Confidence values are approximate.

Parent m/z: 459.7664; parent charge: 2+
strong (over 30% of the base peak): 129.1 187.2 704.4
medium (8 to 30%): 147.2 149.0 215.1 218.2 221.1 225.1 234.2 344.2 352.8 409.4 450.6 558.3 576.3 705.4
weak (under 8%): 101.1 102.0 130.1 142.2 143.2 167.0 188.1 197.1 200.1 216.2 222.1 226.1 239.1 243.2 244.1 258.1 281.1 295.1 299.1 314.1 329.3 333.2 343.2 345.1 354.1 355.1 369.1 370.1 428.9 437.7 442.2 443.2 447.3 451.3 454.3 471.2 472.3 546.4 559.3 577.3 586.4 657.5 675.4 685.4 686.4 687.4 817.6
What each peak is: 147.2 y1 +K, 234.2 y2 +S, 333.2 y3 +V, 447.3 y4 +N, 576.3 y5 +E, 704.4 y6 +K, 352.8 y6^2+, 817.6 y7 +I, 409.4 y7^2+, 215.1 b2 +TI, 343.2 b3 +K, 586.4 b5 +EN, 685.4 b6 +V, 129.1 y1-H2O, 686.4 y6-H2O, 197.1 b2-H2O, 454.3 b4-H2O, 187.2 a2, 657.5 a6, 558.3 y5-H2O or a5, 450.6 prec-H2O^2+, 577.3 y5 13C, 705.4 y6 13C
Possible sequences: {"TIKENVSK": 0.99}
PTMs: none
Theoretical neutral mass: 917.5182 Da
Matched intensity: 67%
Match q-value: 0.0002
Order not shown by the fragments: none

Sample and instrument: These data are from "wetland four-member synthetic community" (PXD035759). Sample details: organism: Ruminiclostridium cellulolyticum + Desulfovibrio vulgaris + Methanospirillum hungatei + Methanosaeta concilii; strain: H10 + Hildenborough + JF-1 + GP6; material: cells (quad-culture cell pellet); medium: modified VM medium with 10 g/L cellulose. Proteolysis: trypsin. The instrument in this experiment was LTQ Orbitrap Elite; ions were fragmented by HCD. Expect fragment mass errors of up to 0.5 m/z.